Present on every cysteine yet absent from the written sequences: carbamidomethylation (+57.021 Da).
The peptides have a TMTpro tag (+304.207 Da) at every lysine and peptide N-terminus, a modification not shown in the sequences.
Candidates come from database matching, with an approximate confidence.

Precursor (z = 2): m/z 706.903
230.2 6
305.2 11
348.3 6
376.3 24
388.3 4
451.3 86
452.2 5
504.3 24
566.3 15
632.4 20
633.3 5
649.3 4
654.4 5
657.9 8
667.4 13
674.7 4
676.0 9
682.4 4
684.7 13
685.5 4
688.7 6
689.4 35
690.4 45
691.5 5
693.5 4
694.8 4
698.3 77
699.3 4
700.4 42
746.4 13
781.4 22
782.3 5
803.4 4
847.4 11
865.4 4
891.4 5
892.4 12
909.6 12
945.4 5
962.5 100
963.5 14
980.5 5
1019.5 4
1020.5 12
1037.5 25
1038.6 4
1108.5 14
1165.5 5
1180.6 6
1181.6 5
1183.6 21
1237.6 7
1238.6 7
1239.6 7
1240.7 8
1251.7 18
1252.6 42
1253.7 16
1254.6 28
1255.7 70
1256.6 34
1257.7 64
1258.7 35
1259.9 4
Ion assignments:
mz,ion
451.3,y1 +K
566.3,y2 +D
667.4,y3 +T
781.4,y4 +N
909.6,y5 +Q
1037.5,y6 +Q
376.3,b1 +A
504.3,b2 +Q
632.4,b3 +Q
746.4,b4 +N
847.4,b5 +T
962.5,b6 +D
649.3,y3-H2O
891.4,y5-H2O
892.4,y5-NH3
1019.5,y6-H2O
1020.5,y6-NH3
945.4,b6-NH3
348.3,a1
698.3,precursor-H2O(2+)
452.2,y1 iso1
633.3,b3 iso1
782.3,y4 iso1
963.5,b6 iso1
1038.6,y6 iso1
Potential peptides:
- AQQNTDK 99%
Molecular formula: C47[13C]14H103N13[15N]4O20 | Calculated mass: 1411.7916 Da | Matched intensity: 46% | Cleavages seen: 6 of 6 | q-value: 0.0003 | From protein: Nuclear receptor-binding factor 2 (NRBF2, Q96F24) | Organism: Homo sapiens

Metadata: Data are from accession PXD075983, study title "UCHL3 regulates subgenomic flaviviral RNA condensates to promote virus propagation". Source species: Homo sapiens. Experimental condition: strain: HEK293; material: streptavidin pulldown of cell lysate; extract: biotinylated proteins (BASU proximity labelling, streptavidin enrichment); mixed conditions: ZIKV sfRNA-BoxB or control RNA motif, Zika virus or mock infection. Protease used: trypsin. MS instrument: Q Exactive HF | fragmentation: CID. MS2 resolution: low (0.5 m/z tolerance).